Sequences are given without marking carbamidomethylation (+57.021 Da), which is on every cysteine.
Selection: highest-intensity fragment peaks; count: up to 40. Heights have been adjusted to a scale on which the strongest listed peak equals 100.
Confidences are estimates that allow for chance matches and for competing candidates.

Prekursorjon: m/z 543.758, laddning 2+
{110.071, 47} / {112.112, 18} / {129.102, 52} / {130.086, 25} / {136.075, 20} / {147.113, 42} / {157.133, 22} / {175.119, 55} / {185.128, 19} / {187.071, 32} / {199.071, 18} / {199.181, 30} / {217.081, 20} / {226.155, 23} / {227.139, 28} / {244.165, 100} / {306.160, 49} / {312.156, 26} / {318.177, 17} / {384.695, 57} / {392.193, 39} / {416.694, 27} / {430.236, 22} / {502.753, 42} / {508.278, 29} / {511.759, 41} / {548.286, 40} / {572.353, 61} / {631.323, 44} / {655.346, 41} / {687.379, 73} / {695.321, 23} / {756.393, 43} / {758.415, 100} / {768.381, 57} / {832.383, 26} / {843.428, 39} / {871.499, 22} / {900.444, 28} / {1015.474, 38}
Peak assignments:
129.102,y1-H2O
130.086,y1-NH3
136.075,imm(Y)
147.113,y1
187.071,b2
226.155,y2-H2O
227.139,y2-NH3
244.165,y2
508.278,y4
655.346,y5
756.393,y6
843.428,y7
900.444,y8
1015.474,y9
Call: ADGSTFTYPK - secure
Mods: none | Bond coverage: 8 of 9 | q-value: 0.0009 | Source protein: Hypothetical lipoprotein (Fjoh_5006, A5F9W8) | Protein's organism: Flavobacterium johnsoniae | Measured neutral mass: 1085.501 Da

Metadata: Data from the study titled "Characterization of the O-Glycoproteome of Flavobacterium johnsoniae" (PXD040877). The biological material was derived from Flavobacterium johnsoniae UW101. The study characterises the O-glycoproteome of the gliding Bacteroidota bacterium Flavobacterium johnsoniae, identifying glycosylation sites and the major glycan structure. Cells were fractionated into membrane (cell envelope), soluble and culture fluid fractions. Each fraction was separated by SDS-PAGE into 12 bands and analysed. Sample details: strain: UW101; extract: SDS-PAGE gel bands, trypsin digest. The digesting enzyme was trypsin. Source instrument: Orbitrap Fusion Lumos.